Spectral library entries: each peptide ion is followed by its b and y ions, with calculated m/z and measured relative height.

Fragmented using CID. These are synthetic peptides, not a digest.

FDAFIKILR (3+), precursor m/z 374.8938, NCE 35
- 144.6051 (0.1) <y2++>
- 175.1190 (1.7) <y1+>
- 201.1472 (1.0) <y3++>
- 263.1026 (13.2) <b2+>
- 265.1947 (2.0) <y4++>
- 288.2030 (3.4) <y2+>
- 321.7367 (3.6) <y5++>
- 334.1397 (2.7) <b3+>
- 361.6972 (0.2) <b6++>
- 395.2709 (5.7) <y6++>
- 401.2871 (8.3) <y3+>
- 418.2393 (0.2) <b7++>
- 430.7895 (100.0) <y7++>
- 481.2082 (1.5) <b4+>
- 488.3029 (85.5) <y8++>
- 529.3820 (3.8) <y4+>
- 594.2922 (0.9) <b5+>
- 642.4661 (1.9) <y5+>
- 722.3872 (0.2) <b6+>
- 789.5345 (0.2) <y6+>
- 835.4713 (0.1) <b7+>

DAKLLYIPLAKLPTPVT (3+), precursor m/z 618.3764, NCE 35
- 187.0713 (0.1) <b2+>
- 219.1339 (2.2) <y2+>
- 315.1663 (0.5) <b3+>
- 316.1867 (9.5) <y3+>
- 352.7025 (1.0) <b6++>
- 409.2445 (11.1) <b7++>
- 413.7553 (0.7) <y8++>
- 417.2344 (1.5) <y4+>
- 428.2504 (0.9) <b4+>
- 457.7709 (13.6) <b8++>
- 470.2973 (0.5) <y9++>
- 514.2871 (20.3) <y5+>
- 514.3130 (20.3) <b9++>
- 518.8237 (100.0) <y10++>
- 541.3344 (5.0) <b5+>
- 549.8315 (18.8) <b10++>
- 575.3657 (4.0) <y11++>
- 627.3712 (2.9) <y6+>
- 656.8974 (0.5) <y12++>
- 670.4210 (20.5) <b12++>
- 704.3978 (21.5) <b6+>
- 713.4394 (0.5) <y13++>
- 718.9474 (4.2) <b13++>
- 755.4662 (11.7) <y7+>
- 769.4713 (56.2) <b14++>
- 769.9814 (56.2) <y14++>
- 817.4818 (80.8) <b7+>
- 826.5033 (15.0) <y8+>
- 834.0289 (0.5) <y15++>
- 867.5319 (77.3) <b16++>
- 869.5475 (2.5) <y16++>
- 914.5346 (0.5) <b8+>
- 939.5873 (4.2) <y9+>
- 1027.6187 (1.0) <b9+>
- 1036.6401 (12.0) <y10+>
- 1098.6558 (1.3) <b10+>
- 1226.7507 (0.1) <b11+>
- 1339.8348 (0.1) <b12+>

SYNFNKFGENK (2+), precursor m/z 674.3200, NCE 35
- 251.1026 (16.6) <b2+>
- 261.1557 (32.6) <y2+>
- 365.1456 (17.6) <b3+>
- 390.1983 (6.5) <y3+>
- 418.7167 (1.7) <y7++>
- 447.2198 (51.0) <y4+>
- 451.2138 (0.6) <b7++>
- 479.7245 (0.4) <b8++>
- 492.2509 (3.2) <y8++>
- 512.2140 (17.2) <b4+>
- 544.2458 (2.9) <b9++>
- 549.2723 (100.0) <y9++>
- 594.2882 (79.6) <y5+>
- 601.2673 (4.4) <b10++>
- 626.2569 (11.8) <b5+>
- 630.8040 (32.1) <y10++>
- 722.3832 (34.3) <y6+>
- 754.3519 (7.9) <b6+>
- 836.4261 (73.7) <y7+>
- 901.4203 (32.8) <b7+>
- 958.4418 (9.5) <b8+>
- 983.4945 (64.8) <y8+>
- 1087.4844 (49.8) <b9+>
- 1097.5375 (49.0) <y9+>
- 1201.5272 (18.8) <b10+>

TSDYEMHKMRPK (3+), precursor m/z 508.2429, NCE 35
- 147.1128 (0.2) <y1+>
- 189.0870 (4.9) <b2+>
- 244.1656 (0.4) <y2+>
- 266.1572 (0.7) <y4++>
- 304.1139 (1.0) <b3+>
- 330.2047 (0.5) <y5++>
- 398.7342 (1.2) <y6++>
- 400.2667 (0.4) <y3+>
- 464.2544 (5.2) <y7++>
- 467.1772 (0.7) <b4+>
- 496.7108 (11.5) <b8++>
- 528.7757 (2.0) <y8++>
- 531.3072 (1.8) <y4+>
- 562.2310 (0.2) <b9++>
- 596.2198 (0.6) <b5+>
- 610.3074 (19.3) <y9++>
- 640.2816 (1.1) <b10++>
- 659.4021 (5.5) <y5+>
- 667.8209 (100.0) <y10++>
- 711.3369 (27.4) <y11++>
- 727.2603 (0.3) <b6+>
- 796.4611 (0.2) <y6+>
- 864.3193 (0.2) <b7+>
- 927.5015 (0.1) <y7+>
- 992.4142 (0.1) <b8+>
- 1056.5441 (0.1) <y8+>

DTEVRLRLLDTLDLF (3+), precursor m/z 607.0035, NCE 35
- 217.0819 (0.5) <b2+>
- 279.1703 (8.4) <y2+>
- 301.1506 (0.3) <b5++>
- 346.1245 (0.4) <b3+>
- 394.1973 (2.6) <y3+>
- 435.7432 (2.2) <b7++>
- 445.1929 (1.2) <b4+>
- 492.2853 (2.2) <b8++>
- 507.2813 (2.1) <y4+>
- 548.8273 (16.1) <b9++>
- 601.2940 (0.3) <b5+>
- 606.3408 (0.1) <b10++>
- 609.8583 (0.1) <y10++>
- 656.8646 (13.3) <b11++>
- 713.4066 (42.0) <b12++>
- 714.3781 (6.7) <b6+>
- 723.3560 (2.0) <y6+>
- 737.4431 (1.0) <y12++>
- 770.9201 (100.0) <b13++>
- 836.4400 (1.8) <y7+>
- 852.4882 (0.4) <y14++>
- 870.4792 (0.4) <b7+>
- 949.5240 (0.3) <y8+>
- 983.5632 (0.1) <b8+>
- 1105.6252 (0.1) <y9+>

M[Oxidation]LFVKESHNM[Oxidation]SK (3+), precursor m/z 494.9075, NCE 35
- 147.1128 (0.5) <y1+>
- 234.1448 (3.3) <y2+>
- 248.1152 (1.0) <y4++>
- 261.1267 (15.6) <b2+>
- 318.1829 (20.5) <b5++>
- 360.1607 (35.1) <y6++>
- 381.1802 (2.3) <y3+>
- 408.1952 (18.1) <b3+>
- 424.6820 (3.0) <y7++>
- 426.2202 (2.2) <b7++>
- 488.7295 (31.7) <y8++>
- 494.7497 (0.2) <b8++>
- 495.2232 (0.2) <y4+>
- 507.2636 (2.0) <b4+>
- 538.2637 (37.0) <y9++>
- 551.7711 (2.9) <b9++>
- 611.7979 (100.0) <y10++>
- 625.2888 (1.4) <b10++>
- 632.2820 (3.8) <y5+>
- 635.3585 (1.0) <b5+>
- 668.3399 (23.9) <y11++>
- 668.8049 (23.9) <b11++>
- 719.3141 (4.0) <y6+>
- 764.4011 (10.9) <b6+>
- 848.3567 (3.4) <y7+>
- 851.4332 (0.9) <b7+>
- 976.4517 (1.5) <y8+>
- 988.4921 (0.2) <b8+>

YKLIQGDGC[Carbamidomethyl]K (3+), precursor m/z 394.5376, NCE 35
- 147.1128 (2.1) <y1+>
- 182.5861 (0.2) <y3++>
- 203.1284 (0.1) <b3++>
- 240.0996 (2.9) <y4++>
- 259.6705 (4.8) <b4++>
- 268.6103 (5.3) <y5++>
- 292.1656 (8.0) <b2+>
- 307.1435 (1.6) <y2+>
- 323.6998 (50.1) <b5++>
- 332.6396 (16.6) <y6++>
- 352.2105 (3.6) <b6++>
- 364.1649 (18.3) <y3+>
- 389.1816 (4.9) <y7++>
- 405.2496 (3.9) <b3+>
- 409.7240 (3.7) <b7++>
- 438.2347 (0.5) <b8++>
- 445.7237 (9.2) <y8++>
- 479.1919 (11.9) <y4+>
- 509.7711 (15.6) <y9++>
- 518.2501 (18.8) <b9++>
- 518.3337 (18.8) <b4+>
- 536.2133 (100.0) <y5+>
- 646.3923 (3.1) <b5+>
- 664.2719 (4.3) <y6+>
- 703.4138 (0.5) <b6+>
- 777.3560 (0.1) <y7+>
- 818.4407 (0.1) <b7+>
- 875.4622 (0.1) <b8+>
- 890.4400 (0.1) <y8+>